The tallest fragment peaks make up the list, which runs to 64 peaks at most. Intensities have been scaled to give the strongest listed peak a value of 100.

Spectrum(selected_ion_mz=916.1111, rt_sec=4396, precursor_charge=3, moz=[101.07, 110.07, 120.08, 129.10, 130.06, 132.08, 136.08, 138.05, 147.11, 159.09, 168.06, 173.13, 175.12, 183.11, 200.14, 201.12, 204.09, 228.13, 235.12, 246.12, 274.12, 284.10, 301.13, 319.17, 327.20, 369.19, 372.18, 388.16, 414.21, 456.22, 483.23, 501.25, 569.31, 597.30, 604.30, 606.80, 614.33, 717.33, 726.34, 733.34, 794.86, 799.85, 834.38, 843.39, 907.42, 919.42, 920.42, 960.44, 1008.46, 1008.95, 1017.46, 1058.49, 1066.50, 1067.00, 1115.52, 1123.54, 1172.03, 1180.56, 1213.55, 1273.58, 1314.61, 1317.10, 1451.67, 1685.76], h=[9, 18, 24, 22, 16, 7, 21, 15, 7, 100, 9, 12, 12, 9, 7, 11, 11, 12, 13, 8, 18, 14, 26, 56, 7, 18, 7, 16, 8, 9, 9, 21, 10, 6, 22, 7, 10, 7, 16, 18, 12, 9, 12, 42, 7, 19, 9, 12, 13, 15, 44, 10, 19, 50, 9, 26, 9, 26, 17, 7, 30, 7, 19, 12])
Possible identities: {"LSWNLVNSFPHHTFFWEGLDGSR": "99%"}
Modified residues: none | Theoretical neutral mass: 2745.3088 Da | Precursor mass error: +1.0 ppm | Share of listed intensity explained: 81% | Bond coverage: 17 of 22 | Protein's organism: Homo sapiens | Observed mass: 2745.311 Da | Order taken from the database: L1-S2, S8-F9, G18-D20, G21-S22
Assigned peaks: imm(W) = 159.09, y3 = 319.17, y18++ = 1067.00, y17++ = 1017.46, y14++ = 843.39, y11 = 1314.61, y20++ = 1180.56, y19++ = 1123.54, int(WN) = 301.13, imm(F) = 120.08, y6 = 604.30, b4 = 501.25, y8 = 919.42, y9 = 1066.50, y12 = 1451.67, b3-H2O = 369.19, y7 = 733.34, imm(H) = 110.07, int(SW) = 274.12, y10 = 1213.55, y12++ = 726.34, int(SWN) = 388.16, y17-NH3++ = 1008.95, int(PH) = 235.12, y17-H2O++ = 1008.46, y1 = 175.12, y14 = 1685.76, y13++ = 794.86, y14-H2O++ = 834.38, y16++ = 960.44, int(NL) = 228.13, a2 = 173.13, b2 = 201.12, b5 = 614.33, y18-NH3++ = 1058.49, b2-H2O = 183.11, b4-H2O = 483.23, y20-NH3++ = 1172.03, int(SW-CO) = 246.12, int(WNL) = 414.21, int(PHH) = 372.18, int(NLV) = 327.20, y12-H2O++ = 717.33, int(NL-CO) = 200.14, b5-NH3 = 597.30

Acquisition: The sample under study is from Homo sapiens. Recorded for this sample: material: ejaculated spermatozoa. Enzyme used for proteolysis: trypsin. Fragmentation | HCD.